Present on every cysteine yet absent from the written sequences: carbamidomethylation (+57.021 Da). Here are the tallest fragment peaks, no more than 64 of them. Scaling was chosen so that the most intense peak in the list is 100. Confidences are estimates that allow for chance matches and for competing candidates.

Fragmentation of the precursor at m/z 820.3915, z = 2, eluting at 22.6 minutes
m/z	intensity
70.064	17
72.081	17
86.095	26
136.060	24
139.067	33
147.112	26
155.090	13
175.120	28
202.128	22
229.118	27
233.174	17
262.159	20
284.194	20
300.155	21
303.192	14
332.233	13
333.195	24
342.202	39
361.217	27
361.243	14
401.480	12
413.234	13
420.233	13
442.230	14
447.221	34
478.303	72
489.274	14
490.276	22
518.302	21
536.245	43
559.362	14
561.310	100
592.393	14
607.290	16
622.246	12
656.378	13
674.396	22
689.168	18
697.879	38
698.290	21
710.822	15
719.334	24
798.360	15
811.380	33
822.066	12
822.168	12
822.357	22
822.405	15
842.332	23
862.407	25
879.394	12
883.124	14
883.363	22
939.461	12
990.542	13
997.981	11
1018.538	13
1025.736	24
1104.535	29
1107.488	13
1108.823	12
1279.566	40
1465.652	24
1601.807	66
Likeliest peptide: AVLVDLEPGTMDSVR with a potassium ion in place of a proton (+37.956 Da) (unlocalised)
P(correct): 0.30
Other candidates: none of these (prob. 0.70)
Observed mass: 1638.768 Da
Annotated peaks: imm(P) (70.064); imm(V) (72.081); imm(L/I) (86.095); y1 (175.120); b3 (284.194); y3 (361.217); b5 (536.245); y5 (607.290); prec-18(2+) (811.380); y8 (862.407); y10 (1104.535); b12 (1279.566); b14 (1465.652)

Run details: Peptides were generated by digestion with trypsin. The fragmentation method was CID.